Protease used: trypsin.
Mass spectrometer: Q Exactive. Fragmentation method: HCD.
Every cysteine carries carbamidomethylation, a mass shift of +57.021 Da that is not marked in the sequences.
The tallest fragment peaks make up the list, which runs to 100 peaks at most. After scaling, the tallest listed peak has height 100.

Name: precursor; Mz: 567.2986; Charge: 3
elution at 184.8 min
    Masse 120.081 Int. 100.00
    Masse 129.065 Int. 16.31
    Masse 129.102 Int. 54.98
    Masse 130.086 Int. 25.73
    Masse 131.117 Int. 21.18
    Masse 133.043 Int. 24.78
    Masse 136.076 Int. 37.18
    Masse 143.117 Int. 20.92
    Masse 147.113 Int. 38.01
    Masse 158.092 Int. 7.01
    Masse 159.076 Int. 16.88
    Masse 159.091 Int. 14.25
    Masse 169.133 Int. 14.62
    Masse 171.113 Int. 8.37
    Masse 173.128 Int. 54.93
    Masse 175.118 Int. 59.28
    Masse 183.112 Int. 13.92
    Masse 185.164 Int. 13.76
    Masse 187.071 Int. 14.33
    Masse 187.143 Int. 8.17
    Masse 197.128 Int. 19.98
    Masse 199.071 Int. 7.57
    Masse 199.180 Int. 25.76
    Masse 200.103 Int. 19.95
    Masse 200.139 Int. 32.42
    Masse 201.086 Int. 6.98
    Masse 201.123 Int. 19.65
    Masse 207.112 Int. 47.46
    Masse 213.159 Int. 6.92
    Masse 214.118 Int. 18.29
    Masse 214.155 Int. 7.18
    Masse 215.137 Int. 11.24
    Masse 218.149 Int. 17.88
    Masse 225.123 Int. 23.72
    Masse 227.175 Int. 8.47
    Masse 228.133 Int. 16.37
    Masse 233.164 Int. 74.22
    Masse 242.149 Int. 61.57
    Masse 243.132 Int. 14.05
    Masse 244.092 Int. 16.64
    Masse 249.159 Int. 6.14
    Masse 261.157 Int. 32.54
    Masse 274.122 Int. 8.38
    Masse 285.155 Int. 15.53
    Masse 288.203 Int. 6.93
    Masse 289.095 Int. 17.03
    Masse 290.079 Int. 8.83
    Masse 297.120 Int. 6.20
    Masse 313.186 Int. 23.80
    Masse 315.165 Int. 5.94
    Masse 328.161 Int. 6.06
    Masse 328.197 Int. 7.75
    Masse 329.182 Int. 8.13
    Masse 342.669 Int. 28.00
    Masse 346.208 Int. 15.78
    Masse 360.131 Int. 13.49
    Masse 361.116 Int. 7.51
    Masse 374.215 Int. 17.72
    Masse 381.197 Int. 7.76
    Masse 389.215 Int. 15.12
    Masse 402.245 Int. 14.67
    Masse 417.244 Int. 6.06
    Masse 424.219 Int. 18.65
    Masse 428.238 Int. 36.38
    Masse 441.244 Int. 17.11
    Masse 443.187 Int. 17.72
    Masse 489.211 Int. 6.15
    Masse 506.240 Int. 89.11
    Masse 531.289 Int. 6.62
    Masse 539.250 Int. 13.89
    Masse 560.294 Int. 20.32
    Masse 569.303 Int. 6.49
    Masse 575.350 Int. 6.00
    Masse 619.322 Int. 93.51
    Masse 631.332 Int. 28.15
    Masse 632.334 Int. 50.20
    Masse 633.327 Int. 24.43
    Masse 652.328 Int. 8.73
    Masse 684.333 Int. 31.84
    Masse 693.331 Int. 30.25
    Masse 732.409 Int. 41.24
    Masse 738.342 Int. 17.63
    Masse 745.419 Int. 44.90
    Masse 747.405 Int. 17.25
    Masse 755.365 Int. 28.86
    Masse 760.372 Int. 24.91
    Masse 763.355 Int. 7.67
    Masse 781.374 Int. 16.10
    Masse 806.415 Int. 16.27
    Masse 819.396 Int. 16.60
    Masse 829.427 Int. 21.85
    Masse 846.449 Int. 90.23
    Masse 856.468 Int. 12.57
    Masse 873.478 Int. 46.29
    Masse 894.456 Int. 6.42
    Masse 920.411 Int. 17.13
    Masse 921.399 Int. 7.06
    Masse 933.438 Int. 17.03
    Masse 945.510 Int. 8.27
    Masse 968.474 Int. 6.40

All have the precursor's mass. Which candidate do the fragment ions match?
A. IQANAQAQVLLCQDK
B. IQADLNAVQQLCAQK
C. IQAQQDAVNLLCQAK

C - IQAQQDAVNLLCQAK.

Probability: 99%
Labelled peaks: 129.102 = y1-H2O, 130.086 = y1-NH3, 133.043 = imm(C(cam)), 147.113 = y1, 200.139 = y2-H2O, 201.123 = y2-NH3, 214.155 = a2, 218.149 = y2, 225.123 = b2-NH3, 242.149 = b2, 285.155 = int(AVN), 313.186 = b3, 328.161 = int(QAQ), 328.197 = y3-H2O, 329.182 = y3-NH3, 346.208 = y3, 360.131 = int(CQA), 424.219 = b4-NH3, 441.244 = b4, 443.187 = int(AQQD), 489.211 = y4-NH3, 506.240 = y4, 569.303 = b5, 619.322 = y5, 684.333 = b6, 732.409 = y6, 738.342 = b7-NH3, 755.365 = b7, 829.427 = y7-NH3, 846.449 = y7, 945.510 = y8, 968.474 = b9